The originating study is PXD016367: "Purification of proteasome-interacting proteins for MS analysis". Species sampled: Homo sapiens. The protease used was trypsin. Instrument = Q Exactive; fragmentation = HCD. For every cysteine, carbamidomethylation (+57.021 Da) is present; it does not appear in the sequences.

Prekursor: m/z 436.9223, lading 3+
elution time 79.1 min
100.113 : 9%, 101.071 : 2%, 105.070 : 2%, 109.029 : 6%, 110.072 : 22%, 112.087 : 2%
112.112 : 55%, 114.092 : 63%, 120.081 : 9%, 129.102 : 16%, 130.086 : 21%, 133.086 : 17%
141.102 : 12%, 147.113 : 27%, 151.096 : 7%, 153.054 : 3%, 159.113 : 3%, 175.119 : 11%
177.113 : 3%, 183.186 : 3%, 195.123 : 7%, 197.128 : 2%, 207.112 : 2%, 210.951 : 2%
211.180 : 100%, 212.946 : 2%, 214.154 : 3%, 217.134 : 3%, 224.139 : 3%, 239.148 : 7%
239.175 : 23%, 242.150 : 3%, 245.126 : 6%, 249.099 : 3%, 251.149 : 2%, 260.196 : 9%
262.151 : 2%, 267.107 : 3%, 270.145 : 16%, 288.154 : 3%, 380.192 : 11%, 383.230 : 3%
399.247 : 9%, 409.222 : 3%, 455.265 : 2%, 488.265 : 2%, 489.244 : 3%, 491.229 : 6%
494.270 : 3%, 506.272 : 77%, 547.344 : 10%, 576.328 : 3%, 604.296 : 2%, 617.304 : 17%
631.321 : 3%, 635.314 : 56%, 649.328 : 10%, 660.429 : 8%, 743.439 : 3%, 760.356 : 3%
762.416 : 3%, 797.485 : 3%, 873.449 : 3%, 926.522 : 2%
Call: [Acetyl]-VQIEHISSLIK, 0.90
Formula: C59H101N15O18 | Calculated mass: 1307.7449 Da | Error: +0.1 ppm | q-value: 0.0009 | Taxon: Homo sapiens | Observed mass: 1307.745 Da | Order not fixed by the main ion series: V1-Q2, S7-L9
Fragment annotation:
100.113 : 9% unassigned, 101.071 : 2% immonium Q, 105.070 : 2% unassigned, 109.029 : 6% unassigned, 110.072 : 22% immonium H, 112.087 : 2% unassigned
112.112 : 55% unassigned, 114.092 : 63% a1, 120.081 : 9% unassigned, 129.102 : 16% y1-H2O, 130.086 : 21% y1-NH3, 133.086 : 17% unassigned
141.102 : 12% unassigned, 147.113 : 27% y1, 151.096 : 7% unassigned, 153.054 : 3% unassigned, 159.113 : 3% unassigned, 175.119 : 11% unassigned
177.113 : 3% unassigned, 183.186 : 3% unassigned, 195.123 : 7% unassigned, 197.128 : 2% unassigned, 207.112 : 2% unassigned, 210.951 : 2% unassigned
211.180 : 100% unassigned, 212.946 : 2% unassigned, 214.154 : 3% unassigned, 217.134 : 3% unassigned, 224.139 : 3% unassigned, 239.148 : 7% unassigned
239.175 : 23% unassigned, 242.150 : 3% a2, 245.126 : 6% unassigned, 249.099 : 3% unassigned, 251.149 : 2% unassigned, 260.196 : 9% y2
262.151 : 2% unassigned, 267.107 : 3% unassigned, 270.145 : 16% b2, 288.154 : 3% internal-ISS, 380.192 : 11% internal-IEH, 383.230 : 3% b3
399.247 : 9% y7++, 409.222 : 3% unassigned, 455.265 : 2% unassigned, 488.265 : 2% unassigned, 489.244 : 3% unassigned, 491.229 : 6% unassigned
494.270 : 3% unassigned, 506.272 : 77% unassigned, 547.344 : 10% y5, 576.328 : 3% unassigned, 604.296 : 2% unassigned, 617.304 : 17% unassigned
631.321 : 3% b5-H2O, 635.314 : 56% unassigned, 649.328 : 10% b5, 660.429 : 8% y6, 743.439 : 3% unassigned, 760.356 : 3% unassigned
762.416 : 3% b6, 797.485 : 3% y7, 873.449 : 3% unassigned, 926.522 : 2% y8